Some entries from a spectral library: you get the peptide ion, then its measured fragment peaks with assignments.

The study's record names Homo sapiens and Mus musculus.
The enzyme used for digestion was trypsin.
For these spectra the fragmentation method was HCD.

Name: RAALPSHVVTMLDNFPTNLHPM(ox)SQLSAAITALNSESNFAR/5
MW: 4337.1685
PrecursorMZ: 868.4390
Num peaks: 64
110.071 22 immonium H
120.081 100 immonium F
129.102 35
136.075 38
147.113 22
173.128 25 int VT-CO
175.119 17 y1
197.129 19
201.124 19 int VT
202.082 17 int NS
258.108 42
357.177 28
367.210 19 b7^2+
416.743 23 b8^2+
439.174 27
466.281 24 b9^2+
507.796 16 b10-H2O^2+
516.801 21 b10^2+
594.300 16 y5
638.861 17 b12^2+
696.377 26 b13^2+
723.344 20 y6
743.043 27
743.382 41
753.398 39 b14^2+
754.378 19 y21^3+
783.379 34
808.408 16
810.374 50 y7
811.395 19
826.928 58 b15^2+
850.411 22
854.418 17
856.432 16
858.422 16
858.922 20
859.422 24
861.426 23
863.439 26
885.459 17
886.450 17
892.109 18 b24^3+
898.448 17
907.399 18 y8-NH3
924.415 75 y8
929.796 16 b25^3+
951.432 20
953.161 31
953.464 30
958.822 25 b26^3+
959.480 23
976.494 36
977.167 28
982.491 18 b27^3+
1006.176 22 b28^3+
1020.482 19 y9-NH3
1037.503 50 y9
1044.515 25
1066.531 23
1108.548 33 y10
1114.069 95
1173.547 26
1181.567 17
1209.598 25 y11
Estimated confidence: confident, 98%

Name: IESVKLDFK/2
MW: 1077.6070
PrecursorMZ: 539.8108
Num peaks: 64
110.071 32
115.087 16
120.081 12 immonium F
129.102 58 y1-H2O
130.086 17 y1-NH3
136.075 23
143.081 11
143.117 5
147.113 36 y1
157.096 8
157.132 6
159.112 13 int SV-CO
169.096 5 int SV-H2O
171.113 5
173.128 7
175.119 17
187.108 100 int SV
197.128 6
201.123 7
215.103 42
215.139 56 a2
217.137 9
243.133 31 b2
258.109 5
276.170 7 y2-H2O
286.140 27
294.181 69 y2
312.154 8 b3-H2O
330.166 12 b3
357.169 11
357.217 5
409.212 8 y3
411.222 11 b4-H2O
418.747 11 y7^2+
474.266 10 y8-H2O^2+
476.262 5
483.268 13 y8^2+
504.283 6 y4-H2O
508.289 11
522.293 16 y4
543.314 15
561.333 7
586.373 5
622.330 36
650.389 23 y5
654.347 7
672.354 12
690.386 8
698.402 5
704.380 5
721.398 37
723.359 5
724.390 5
749.461 11 y6
785.440 31 b7
792.436 40
818.491 5
819.434 5
821.448 10
834.376 6
836.488 81 y7
863.473 70
947.516 12 y8-H2O
965.530 44 y8
Estimated confidence: confident, 99%